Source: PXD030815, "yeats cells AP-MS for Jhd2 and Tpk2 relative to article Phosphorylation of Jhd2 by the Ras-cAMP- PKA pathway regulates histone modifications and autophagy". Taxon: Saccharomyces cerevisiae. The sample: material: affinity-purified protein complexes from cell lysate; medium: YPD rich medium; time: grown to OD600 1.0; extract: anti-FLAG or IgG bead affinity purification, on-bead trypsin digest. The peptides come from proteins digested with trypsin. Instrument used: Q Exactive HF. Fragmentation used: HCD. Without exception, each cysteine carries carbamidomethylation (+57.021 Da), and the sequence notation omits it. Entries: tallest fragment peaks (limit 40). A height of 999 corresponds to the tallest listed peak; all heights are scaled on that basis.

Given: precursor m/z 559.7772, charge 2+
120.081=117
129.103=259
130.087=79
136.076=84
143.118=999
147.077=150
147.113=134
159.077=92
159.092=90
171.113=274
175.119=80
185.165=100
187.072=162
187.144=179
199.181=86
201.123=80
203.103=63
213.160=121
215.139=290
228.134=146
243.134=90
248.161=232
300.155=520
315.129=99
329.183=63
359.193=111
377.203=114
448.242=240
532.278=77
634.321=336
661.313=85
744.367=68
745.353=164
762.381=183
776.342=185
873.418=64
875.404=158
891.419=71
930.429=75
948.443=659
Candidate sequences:
1) GLGEQWAETK (prob. 0.99)
Calculated mass: 1117.5404 Da
Matched intensity: 72%
Bond coverage: 8 of 9
Observed mass: 1117.540 Da
Annotation: y1-H2O 129.10, y1-NH3 130.09, a2 143.12, y1 147.11, internal GE-CO 159.08, Imm-W 159.09, b2 171.11, internal GE 187.07, b3 228.13, y2 248.16, internal LGE 300.16, internal GEQ 315.13, y3-H2O 359.19, y3 377.20, y4 448.24, y5 634.32, y6-H2O 744.37, y6-NH3 745.35, y6 762.38, y7-H2O 873.42, y7 891.42, y8-H2O 930.43, y8 948.44